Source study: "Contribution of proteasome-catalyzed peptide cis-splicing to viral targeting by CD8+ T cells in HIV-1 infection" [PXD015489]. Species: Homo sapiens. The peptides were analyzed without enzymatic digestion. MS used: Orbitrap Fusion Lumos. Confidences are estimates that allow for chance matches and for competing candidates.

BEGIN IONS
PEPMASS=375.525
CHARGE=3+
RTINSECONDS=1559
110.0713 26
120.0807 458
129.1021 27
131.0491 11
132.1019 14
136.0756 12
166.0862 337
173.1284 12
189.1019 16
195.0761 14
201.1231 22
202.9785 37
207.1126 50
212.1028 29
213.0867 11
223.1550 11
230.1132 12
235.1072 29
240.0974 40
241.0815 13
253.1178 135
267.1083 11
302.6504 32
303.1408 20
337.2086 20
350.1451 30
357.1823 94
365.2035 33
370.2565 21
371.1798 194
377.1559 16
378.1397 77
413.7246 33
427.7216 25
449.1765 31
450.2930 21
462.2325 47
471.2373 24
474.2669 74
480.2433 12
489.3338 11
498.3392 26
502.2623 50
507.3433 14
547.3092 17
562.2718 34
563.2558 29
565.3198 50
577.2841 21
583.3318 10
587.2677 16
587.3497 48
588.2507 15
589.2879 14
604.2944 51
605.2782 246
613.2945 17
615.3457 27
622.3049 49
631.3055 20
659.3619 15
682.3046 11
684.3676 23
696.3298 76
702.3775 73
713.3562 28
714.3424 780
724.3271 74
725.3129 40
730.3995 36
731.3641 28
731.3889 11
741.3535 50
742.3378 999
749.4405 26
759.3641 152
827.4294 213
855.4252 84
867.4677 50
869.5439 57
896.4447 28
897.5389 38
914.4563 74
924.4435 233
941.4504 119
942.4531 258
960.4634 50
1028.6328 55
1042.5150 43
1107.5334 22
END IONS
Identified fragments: y1 +F at 166.0862, y2 +S at 253.1178, y5 +RHI at 659.3619, y6 +A at 730.3995, b5 at 622.3049, b6 +H at 759.3641, b8++ +IS at 480.2433, y2-H2O at 235.1072, b2-H2O at 240.0974, b2-NH3 at 241.0815, b3-H2O at 377.1559, b3-NH3 at 378.1397, b4-NH3 at 449.1765, b5-H2O at 604.2944, b5-NH3 at 605.2782, b5-H2O++ at 302.6504, b5-NH3++ at 303.1408, b6-H2O at 741.3535, b6-NH3 at 742.3378, b6-H2O++ at 371.1798, b7-NH3 at 855.4252, b7-H2O++ at 427.7216, b8-NH3 at 942.4531, b8-H2O++ at 471.2373, a2 at 230.1132, a6 at 731.3641, internal IS-CO at 173.1284, internal IS at 201.1231, internal EH at 267.1083, internal HAR at 365.2035, internal HARH at 502.2623, imm. H at 110.0713, imm. F at 120.0807
Matches:
1. QEHARHISF: 99%
PTMs: none; Chemical formula: C49H73N17O14; Monoisotopic mass: 1123.5523 Da; Share of listed intensity explained: 54%; Bond coverage: 6 of 8; Protein match: Disks large-associated protein 5 (DLGAP5, Q15398); Protein positions: 823-831; Neutral mass: 1123.553 Da